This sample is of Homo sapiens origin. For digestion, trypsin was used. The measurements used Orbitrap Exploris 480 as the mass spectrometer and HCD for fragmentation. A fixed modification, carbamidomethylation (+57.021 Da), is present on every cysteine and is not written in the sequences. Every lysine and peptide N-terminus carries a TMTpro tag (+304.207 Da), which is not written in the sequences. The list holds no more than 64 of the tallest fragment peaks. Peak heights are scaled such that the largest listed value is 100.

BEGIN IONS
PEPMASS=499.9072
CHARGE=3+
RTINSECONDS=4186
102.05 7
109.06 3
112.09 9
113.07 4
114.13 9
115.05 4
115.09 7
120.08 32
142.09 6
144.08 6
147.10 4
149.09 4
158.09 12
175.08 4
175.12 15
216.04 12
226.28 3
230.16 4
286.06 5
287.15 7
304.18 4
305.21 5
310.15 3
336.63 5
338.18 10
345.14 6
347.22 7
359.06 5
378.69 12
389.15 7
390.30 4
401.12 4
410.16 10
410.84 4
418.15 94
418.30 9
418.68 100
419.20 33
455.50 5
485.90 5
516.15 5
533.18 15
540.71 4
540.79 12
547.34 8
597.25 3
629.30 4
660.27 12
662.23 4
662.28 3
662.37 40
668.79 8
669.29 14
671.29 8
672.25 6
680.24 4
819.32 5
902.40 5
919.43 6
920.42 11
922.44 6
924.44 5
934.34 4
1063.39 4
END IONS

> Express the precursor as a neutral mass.
The neutral mass is 1496.700 Da, from (m/z − 1.00728) × 3.

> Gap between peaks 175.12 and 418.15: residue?
The gap comes to 243.03. The residue that fits is tyrosine (Y) with phosphorylation, residue mass 243.03.

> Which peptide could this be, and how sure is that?
LEDFRDY[Phospho]R - 0.99

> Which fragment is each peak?
418.68: y5++ | 418.15: y2 | 662.37: b3 | 419.20: internal-DFR | 120.08: imm F | 533.18: y3 | 175.12: y1 | 216.04: imm Y(ph) | 540.79: b6++ | 158.09: y1-NH3 | 410.16: y5-NH3++ | 418.30: b1 | 112.09: imm R-NH3 | 547.34: b2 | 102.05: imm E | 345.14: y4++ | 672.25: y4-NH3 | 819.32: y5-NH3 | 336.63: y4-NH3++ | 516.15: y3-NH3 | 359.06: internal-DY[Phospho] | 305.21: cleaved tag | 304.18: internal-FR | 401.12: y2-NH3 | 1063.39: y7-NH3 | 934.34: y6-NH3 | 390.30: a1 | 662.23: internal-FRDY[Phospho] | 540.71: y7++